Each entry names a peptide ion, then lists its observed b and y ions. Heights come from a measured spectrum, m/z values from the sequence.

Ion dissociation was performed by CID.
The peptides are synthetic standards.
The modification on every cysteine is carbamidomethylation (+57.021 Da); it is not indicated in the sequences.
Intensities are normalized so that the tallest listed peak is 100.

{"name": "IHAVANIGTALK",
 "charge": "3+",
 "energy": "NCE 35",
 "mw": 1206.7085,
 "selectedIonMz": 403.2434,
 "data": {"245.16": [2, "y5(2+)"], "301.70": [7, "y6(2+)"], "303.67": [16, "b6(2+)"], "331.23": [5, "y3"], "358.72": [5, "y7(2+)"], "360.21": [80, "b7(2+)"], "388.72": [9, "b8(2+)"], "394.24": [4, "y8(2+)"], "421.26": [4, "b4"], "432.28": [11, "y4"], "439.25": [2, "b9(2+)"], "489.30": [100, "y5"], "492.29": [9, "b5"], "531.31": [4, "b11(2+)"], "602.39": [7, "y6"], "606.34": [57, "b6"]}}

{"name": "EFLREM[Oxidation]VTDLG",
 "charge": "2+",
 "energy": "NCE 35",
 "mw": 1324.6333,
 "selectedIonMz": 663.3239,
 "data": {"405.20": [11, "y4"], "525.27": [16, "y9(2+)"], "546.30": [5, "b4"], "569.27": [53, "b9(2+)"], "625.81": [100, "b10(2+)"], "822.38": [5, "b6"], "921.45": [16, "b7"], "1022.50": [5, "b8"], "1137.52": [16, "b9"]}}

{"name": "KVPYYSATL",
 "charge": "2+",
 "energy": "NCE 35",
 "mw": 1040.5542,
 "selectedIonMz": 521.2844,
 "data": {"228.17": [32, "b2"], "233.15": [19, "y2"], "244.65": [2, "b4(2+)"], "304.19": [3, "y3"], "325.22": [3, "b3"], "326.18": [3, "b5(2+)"], "369.69": [2, "b6(2+)"], "391.22": [23, "y4"], "405.21": [5, "b7(2+)"], "455.74": [44, "b8(2+)"], "488.29": [25, "b4"], "554.28": [21, "y5"], "651.35": [55, "b5"], "717.35": [18, "y6"], "738.38": [9, "b6"], "809.42": [40, "b7"], "814.40": [100, "y7"], "910.47": [46, "b8"], "913.47": [3, "y8"]}}

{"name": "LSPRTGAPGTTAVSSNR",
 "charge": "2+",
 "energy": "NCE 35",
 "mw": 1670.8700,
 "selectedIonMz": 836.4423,
 "data": {"298.18": [2, "b3"], "390.72": [2, "b8(2+)"], "446.73": [7, "y9(2+)"], "454.28": [12, "b4"], "463.23": [12, "y4"], "495.25": [2, "y10(2+)"], "520.28": [2, "b11(2+)"], "555.32": [5, "b5"], "559.28": [2, "y12(2+)"], "562.29": [7, "y5"], "609.81": [2, "y13(2+)"], "612.35": [5, "b6"], "633.33": [7, "y6"], "648.85": [7, "b14(2+)"], "683.38": [27, "b7"], "734.38": [10, "y7"], "736.38": [63, "y15(2+)"], "749.39": [5, "b16(2+)"], "780.44": [17, "b8"], "892.45": [5, "y9"], "938.51": [5, "b10"], "989.50": [100, "y10"], "1039.55": [7, "b11"], "1060.54": [15, "y11"], "1110.59": [12, "b12"], "1117.56": [34, "y12"], "1209.66": [29, "b13"], "1218.61": [44, "y13"], "1296.69": [5, "b14"], "1383.72": [5, "b15"], "1497.77": [24, "b16"]}}

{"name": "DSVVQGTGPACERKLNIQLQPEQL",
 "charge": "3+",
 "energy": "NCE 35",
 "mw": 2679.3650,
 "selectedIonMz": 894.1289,
 "data": {"302.13": [1, "b3"], "401.20": [3, "b4"], "486.26": [25, "y4"], "529.26": [1, "b5"], "614.31": [3, "y5"], "727.40": [4, "y6"], "740.44": [1, "y12(2+)"], "744.35": [2, "b8"], "799.90": [1, "b15(2+)"], "804.96": [1, "y13(2+)"], "841.41": [1, "b9"], "855.46": [5, "y7"], "856.92": [3, "b16(2+)"], "884.97": [5, "y14(2+)"], "913.46": [7, "b17(2+)"], "969.02": [7, "y16(2+)"], "977.49": [4, "b18(2+)"], "997.53": [13, "y17(2+)"], "1034.04": [10, "b19(2+)"], "1048.05": [2, "y18(2+)"], "1076.56": [23, "y19(2+)"], "1098.07": [100, "b20(2+)"], "1140.59": [19, "y20(2+)"], "1190.13": [8, "y21(2+)"], "1201.52": [2, "b12"], "1211.11": [16, "b22(2+)"], "1275.14": [1, "b23(2+)"]}}

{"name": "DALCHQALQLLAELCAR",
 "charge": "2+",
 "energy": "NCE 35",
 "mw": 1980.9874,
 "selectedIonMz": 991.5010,
 "data": {"300.16": [2, "b3"], "406.19": [16, "y3"], "460.19": [3, "b4"], "519.27": [37, "y4"], "537.29": [1, "y9(2+)"], "597.24": [22, "b5"], "648.31": [44, "y5"], "667.85": [1, "b12(2+)"], "693.38": [1, "y12(2+)"], "719.35": [88, "y6"], "725.30": [45, "b6"], "732.37": [1, "b13(2+)"], "761.91": [50, "y13(2+)"], "796.34": [44, "b7"], "832.43": [67, "y7"], "841.93": [44, "y14(2+)"], "898.47": [28, "y15(2+)"], "904.45": [1, "b16(2+)"], "909.42": [46, "b8"], "933.99": [91, "y16(2+)"], "945.52": [65, "y8"], "1037.48": [36, "b9"], "1073.58": [73, "y9"], "1150.57": [44, "b10"], "1186.66": [65, "y10"], "1257.70": [100, "y11"], "1263.65": [46, "b11"], "1334.69": [27, "b12"], "1385.76": [66, "y12"], "1463.73": [23, "b13"], "1522.82": [21, "y13"], "1576.82": [13, "b14"], "1682.85": [3, "y14"], "1736.85": [3, "b15"], "1807.88": [3, "b16"]}}

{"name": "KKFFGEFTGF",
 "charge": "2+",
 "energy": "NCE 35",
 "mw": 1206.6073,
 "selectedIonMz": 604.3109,
 "data": {"223.11": [43, "y2"], "257.20": [19, "b2"], "304.68": [3, "b5(2+)"], "324.16": [33, "y3"], "369.20": [4, "b6(2+)"], "404.27": [30, "b3"], "442.74": [7, "b7(2+)"], "471.22": [58, "y4"], "493.26": [71, "b8(2+)"], "521.77": [100, "b9(2+)"], "551.33": [67, "b4"], "608.36": [7, "b5"], "657.29": [18, "y6"], "737.40": [90, "b6"], "804.36": [40, "y7"], "884.47": [93, "b7"], "951.42": [34, "y8"], "985.51": [84, "b8"], "1042.54": [40, "b9"], "1079.52": [40, "y9"]}}

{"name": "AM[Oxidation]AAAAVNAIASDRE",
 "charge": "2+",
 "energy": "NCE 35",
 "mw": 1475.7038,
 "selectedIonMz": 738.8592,
 "data": {"219.08": [4, "b2"], "290.12": [13, "b3"], "304.16": [10, "y2"], "361.15": [14, "b4"], "419.19": [12, "y3"], "432.19": [19, "b5"], "503.23": [24, "b6"], "506.22": [72, "y4"], "523.27": [1, "y10(2+)"], "558.79": [2, "y11(2+)"], "577.26": [100, "y5"], "594.30": [1, "y12(2+)"], "602.30": [42, "b7"], "629.82": [6, "y13(2+)"], "665.33": [32, "b14(2+)"], "690.34": [37, "y6"], "703.34": [3, "y14(2+)"], "716.34": [9, "b8"], "761.38": [26, "y7"], "787.38": [20, "b9"], "875.42": [92, "y8"], "900.46": [55, "b10"], "971.50": [37, "b11"], "974.49": [64, "y9"], "1045.53": [72, "y10"], "1058.53": [9, "b12"], "1116.56": [49, "y11"], "1173.56": [6, "b13"], "1187.60": [20, "y12"], "1258.64": [29, "y13"]}}

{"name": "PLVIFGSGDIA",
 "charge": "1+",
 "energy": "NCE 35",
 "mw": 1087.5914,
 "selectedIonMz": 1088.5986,
 "data": {"423.30": [4, "b4"], "519.24": [2, "y6"], "570.36": [11, "b5"], "627.39": [8, "b6"], "666.31": [16, "y7"], "714.42": [6, "b7"], "771.44": [6, "b8"], "779.39": [9, "y8"], "878.46": [2, "y9"], "886.47": [72, "b9"], "999.55": [100, "b10"]}}

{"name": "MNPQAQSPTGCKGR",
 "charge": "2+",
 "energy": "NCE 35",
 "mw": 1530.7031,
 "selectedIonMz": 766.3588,
 "data": {"232.14": [2, "y2"], "246.09": [1, "b2"], "360.24": [1, "y3"], "531.26": [1, "y10(2+)"], "542.24": [4, "b5"], "577.29": [3, "y5"], "643.82": [100, "y12(2+)"], "670.30": [6, "b6"], "678.34": [1, "y6"], "700.84": [6, "y13(2+)"], "757.33": [21, "b7"], "775.39": [15, "y7"], "862.42": [19, "y8"], "990.48": [12, "y9"], "1061.52": [13, "y10"], "1189.57": [1, "y11"], "1286.63": [4, "y12"]}}